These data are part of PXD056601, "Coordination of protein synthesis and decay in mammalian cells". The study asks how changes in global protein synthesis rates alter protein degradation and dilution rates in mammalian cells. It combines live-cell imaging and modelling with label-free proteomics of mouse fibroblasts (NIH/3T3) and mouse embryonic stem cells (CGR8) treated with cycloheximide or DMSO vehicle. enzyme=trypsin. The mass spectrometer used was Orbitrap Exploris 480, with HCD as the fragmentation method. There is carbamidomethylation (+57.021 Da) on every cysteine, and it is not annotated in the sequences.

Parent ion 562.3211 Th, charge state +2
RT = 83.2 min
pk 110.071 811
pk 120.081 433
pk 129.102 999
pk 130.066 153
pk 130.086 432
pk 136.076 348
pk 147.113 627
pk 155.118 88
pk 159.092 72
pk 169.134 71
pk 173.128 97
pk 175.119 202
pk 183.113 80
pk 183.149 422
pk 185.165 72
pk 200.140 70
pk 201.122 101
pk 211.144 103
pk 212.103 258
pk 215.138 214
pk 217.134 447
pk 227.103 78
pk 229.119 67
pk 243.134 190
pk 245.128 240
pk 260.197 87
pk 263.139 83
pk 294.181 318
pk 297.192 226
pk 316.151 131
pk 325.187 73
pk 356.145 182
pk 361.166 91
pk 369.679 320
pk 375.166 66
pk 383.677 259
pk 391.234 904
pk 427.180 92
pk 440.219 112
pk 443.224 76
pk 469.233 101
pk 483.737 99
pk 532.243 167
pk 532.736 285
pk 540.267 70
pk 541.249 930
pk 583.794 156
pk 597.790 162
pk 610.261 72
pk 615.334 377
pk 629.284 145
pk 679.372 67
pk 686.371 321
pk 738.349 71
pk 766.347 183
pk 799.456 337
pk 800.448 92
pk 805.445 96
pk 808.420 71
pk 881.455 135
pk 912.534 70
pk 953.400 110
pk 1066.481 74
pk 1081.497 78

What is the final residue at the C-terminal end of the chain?
K, that is, lysine.

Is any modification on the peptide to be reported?
Negative.

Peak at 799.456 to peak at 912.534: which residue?
The distance between the peaks is 113.078, which fits the residue mass of leucine or isoleucine (L/I), 113.084.

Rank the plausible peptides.
GGPILAPEEIK
Conf.: 99%

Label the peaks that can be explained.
{"y1-H2O+": 129.10, "y1+": 147.11, "y1-NH3+": 130.09, "y5+": 615.33, "y7+": 799.46, "y6+": 686.37, "b3+": 212.10, "a4+": 297.19, "int. PEE": 356.15, "int. PEEI": 469.23, "int. APEE": 427.18, "y2+": 260.20, "b4+": 325.19, "y8+": 912.53}
Probably co-isolated: KAQDEGHLSDIVPFK, 3+, precursor 561.96. Ions: b2+ 200.14, y2+ 294.18, y3+ 391.23, b4+ 443.22, b6+ 629.28, b7+ 766.35, y7+ 805.45, b10+ 1081.50